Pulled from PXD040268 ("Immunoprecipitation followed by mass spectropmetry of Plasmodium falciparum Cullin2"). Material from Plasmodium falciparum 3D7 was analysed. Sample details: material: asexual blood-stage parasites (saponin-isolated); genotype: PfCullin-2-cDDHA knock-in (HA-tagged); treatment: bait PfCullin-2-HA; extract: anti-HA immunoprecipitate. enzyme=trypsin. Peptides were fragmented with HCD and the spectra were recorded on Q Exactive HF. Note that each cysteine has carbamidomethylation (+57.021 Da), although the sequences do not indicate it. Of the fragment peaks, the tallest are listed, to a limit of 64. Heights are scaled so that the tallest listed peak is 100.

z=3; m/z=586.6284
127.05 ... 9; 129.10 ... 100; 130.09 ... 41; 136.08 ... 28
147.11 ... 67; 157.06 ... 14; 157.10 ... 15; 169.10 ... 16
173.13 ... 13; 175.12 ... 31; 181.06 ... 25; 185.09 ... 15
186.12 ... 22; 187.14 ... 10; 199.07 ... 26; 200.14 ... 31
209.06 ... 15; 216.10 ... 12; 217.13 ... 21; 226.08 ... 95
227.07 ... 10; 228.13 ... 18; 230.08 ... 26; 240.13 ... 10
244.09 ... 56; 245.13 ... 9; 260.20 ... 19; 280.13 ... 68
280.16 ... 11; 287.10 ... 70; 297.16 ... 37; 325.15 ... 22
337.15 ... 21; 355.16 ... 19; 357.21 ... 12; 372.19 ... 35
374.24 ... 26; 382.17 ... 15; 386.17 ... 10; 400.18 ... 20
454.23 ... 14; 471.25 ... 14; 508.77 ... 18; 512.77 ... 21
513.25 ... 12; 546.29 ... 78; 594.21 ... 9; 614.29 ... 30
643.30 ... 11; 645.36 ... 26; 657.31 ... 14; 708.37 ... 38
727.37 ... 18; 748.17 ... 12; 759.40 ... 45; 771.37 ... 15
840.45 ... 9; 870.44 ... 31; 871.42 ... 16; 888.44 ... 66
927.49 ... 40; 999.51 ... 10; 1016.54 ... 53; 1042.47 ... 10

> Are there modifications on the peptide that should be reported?
None to report.

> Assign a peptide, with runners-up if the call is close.
ENVGDNIKENVGDNIK
Certainty: 99%

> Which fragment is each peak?
129.10,y1-H2O
130.09,y1-NH3
147.11,y1
157.10,VG internal
200.14,NI-CO internal
216.10,a2
226.08,b2-H2O
227.07,b2-NH3
228.13,NI internal
230.08,DN internal
244.09,b2
260.20,y2
287.10,GDN internal
325.15,b3-H2O
357.21,y3-NH3
372.19,a4
374.24,y3
382.17,b4-H2O
386.17,NVGD internal
400.18,b4
471.25,y4-H2O
508.77,y9^2
546.29,y5
645.36,y6
708.37,y13^2
759.40,y7
870.44,b8
871.42,y8-NH3
888.44,y8
999.51,y9-NH3
1016.54,y9

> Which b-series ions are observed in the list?
b2, b4 and b8.

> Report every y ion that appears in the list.
y1, y2, y3, y5, y6, y7, y8, y9 and y13.

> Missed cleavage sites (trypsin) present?
The peptide has 1, after K8.

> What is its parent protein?
CPSF (Cleavage and polyadenylation specific factor), subunit A, putative (PF3D7_0317700, O77380), residues 1772 to 1787.